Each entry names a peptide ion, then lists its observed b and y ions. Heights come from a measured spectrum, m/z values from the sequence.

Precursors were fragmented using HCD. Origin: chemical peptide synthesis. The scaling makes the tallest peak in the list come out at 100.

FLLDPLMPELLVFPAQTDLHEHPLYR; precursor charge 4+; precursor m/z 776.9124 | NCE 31
175.119 5 y1
261.160 24 b2
274.663 1 y4++
338.182 2 y2
343.193 2 y5++
374.244 4 b3
451.266 1 y3
476.243 1 y7++
489.271 12 b4
493.916 1 y12+++
526.267 28 y13+++
532.785 4 y8++
548.319 17 y4
575.290 16 y14+++
586.324 5 b5
590.299 1 y9++
608.313 1 y15+++
640.823 4 y10++
685.378 10 y5
699.408 9 b6
704.852 5 y11++
740.371 11 y12++
759.067 4 y19+++
788.897 100 y13++
802.747 1 y20+++
814.421 4 y6
830.448 23 b7
862.431 47 y14++
872.793 2 y22+++
911.965 20 y15++
927.501 1 b8
951.480 5 y7
968.507 8 y16++
1025.049 3 y17++
1056.543 11 b9
1064.564 3 y8
1089.571 1 y18++
1138.097 9 y19++
1169.627 12 b10
1179.591 2 y9
1203.617 1 y20++
1280.638 2 y10
1282.712 7 b11
1381.780 2 b12
1408.697 1 y11
1479.734 1 y12
1528.848 1 b13
1576.787 3 y13
1723.855 1 y14

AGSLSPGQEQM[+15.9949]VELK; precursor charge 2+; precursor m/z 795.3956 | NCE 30
129.066 1 b2
147.113 12 y1
216.098 21 b3
260.197 16 y2
329.182 6 b4
389.239 8 y3
416.214 18 b5
488.308 4 y4
513.267 1 b6
539.266 1 y9++
587.792 79 y10++
631.308 25 y11++
635.343 4 y5
731.366 1 y13++
763.402 8 y6
892.444 10 y7
1020.503 4 y8
1077.525 12 y9
1174.577 100 y10
1261.609 18 y11

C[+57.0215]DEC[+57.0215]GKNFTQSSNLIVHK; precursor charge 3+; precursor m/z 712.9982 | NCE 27
147.113 11 y1
276.065 31 b2
284.172 43 y2
383.240 29 y3
405.107 29 b3
496.324 9 y4
506.187 24 b8++
556.710 9 b9++
563.814 9 y10++
565.138 11 b4
609.408 8 y5
723.451 29 y6
764.793 8 b13++
786.928 25 y14++
810.483 39 y7
821.335 10 b14++
864.297 10 b7
866.944 35 y15++
897.515 100 y8
931.465 38 y16++
995.941 13 b17++
1011.366 12 b8
1025.574 48 y9
1112.414 12 b9
1126.621 13 y10

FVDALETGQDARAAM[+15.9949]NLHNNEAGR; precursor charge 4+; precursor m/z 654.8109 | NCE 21
247.144 19 b2
303.178 1 y3
362.171 8 b3
433.208 6 b4
514.251 2 y14+++
546.292 4 b5
552.594 1 y15+++
595.280 1 y16+++
614.287 8 y17+++
647.970 13 y18+++
657.304 1 y12++
660.306 1 y6
675.335 2 b6
690.984 34 y19+++
690.994 34 b19+++
728.679 23 y20+++
729.008 22 b20+++
752.358 13 y21+++
770.874 1 y14++
772.022 1 b21+++
776.383 1 b7
790.700 100 y22+++
797.365 1 y7
823.723 5 y23+++
828.387 1 y15++
971.451 1 y18++
1035.972 1 y19++
1035.987 1 b19++
1076.490 1 b10

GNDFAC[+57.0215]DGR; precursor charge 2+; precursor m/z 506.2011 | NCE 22
172.072 21 b2
175.119 1 y1
232.140 9 y2
287.099 35 b3
289.621 1 y5++
347.167 11 y3
363.155 4 y6++
420.669 9 y7++
434.167 12 b4
477.690 4 y8++
505.204 10 b5
507.198 59 y4
578.235 100 y5
665.235 2 b6
725.304 38 y6
780.262 2 b7
840.331 35 y7

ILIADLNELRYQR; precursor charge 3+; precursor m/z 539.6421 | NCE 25
175.119 1 y1
227.175 21 b2
303.178 1 y2
340.259 2 b3
368.217 1 y5++
411.297 1 b4
432.738 1 y6++
466.241 1 y3
489.759 1 y7++
526.324 1 b5
546.301 5 y8++
603.815 9 y9++
639.333 37 y10++
695.875 100 y11++
735.426 1 y5
752.418 14 y12++

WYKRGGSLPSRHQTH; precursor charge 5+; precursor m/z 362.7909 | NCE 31
129.066 1 y2++
156.077 100 y1
193.095 1 y3++
239.626 2 b3++
257.124 18 y2
261.625 2 y4++
288.147 27 y7+++
339.675 3 y5++
350.150 2 b2
378.201 1 b10+++
383.191 35 y6++
385.183 2 y3
418.214 11 b7++
430.235 1 b11+++
431.718 77 y7++
444.901 3 y12+++
475.921 1 b12+++
478.245 8 b3
487.599 9 y13+++
488.260 4 y8++
522.242 3 y4
531.776 1 y9++
634.346 2 b4
644.849 2 b11++
678.343 2 y5
765.375 5 y6
835.421 1 b7
862.428 1 y7

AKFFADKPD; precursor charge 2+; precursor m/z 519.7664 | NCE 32
200.139 86 b2
231.098 68 y2
347.208 40 b3
359.193 29 y3
474.219 12 y4
484.248 25 y8++
494.276 9 b4
545.257 41 y5
680.340 8 b6
692.325 81 y6
808.435 10 b7
839.393 100 y7

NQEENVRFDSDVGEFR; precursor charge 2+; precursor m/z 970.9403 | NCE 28
175.119 15 y1
243.109 9 b2
322.187 53 y2
372.151 3 b3
501.194 2 b4
508.251 8 y4
607.320 100 y5
663.826 3 y11++
667.784 1 b11++
714.305 4 b6
720.847 19 y12++
722.347 2 y6
785.368 23 y13++
809.379 50 y7
849.890 3 y14++
870.406 4 b7
883.884 1 b15++
913.919 3 y15++
924.406 6 y8
1071.474 9 y9
1132.502 44 b9
1334.561 57 b11
1433.629 3 b12
1490.651 2 b13
1619.693 16 b14
1766.762 3 b15

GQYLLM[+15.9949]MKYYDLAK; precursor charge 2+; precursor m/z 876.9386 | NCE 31
147.113 34 y1
186.087 86 b2
218.150 39 y2
331.234 34 y3
349.151 100 b3
446.261 17 y4
462.235 33 b4
575.319 10 b5
589.783 7 y9++
609.324 16 y5
646.325 13 y10++
702.867 15 y11++
711.825 5 b11++
722.354 6 b6
772.388 30 y6
784.399 25 y12++
853.395 6 b7
900.483 21 y7
981.490 2 b8
1031.523 27 y8
1144.553 7 b9
1178.558 32 y9
1291.642 31 y10
1307.616 3 b10
1404.727 12 y11
1422.643 17 b11
1535.727 4 b12
1567.790 7 y12
1606.764 3 b13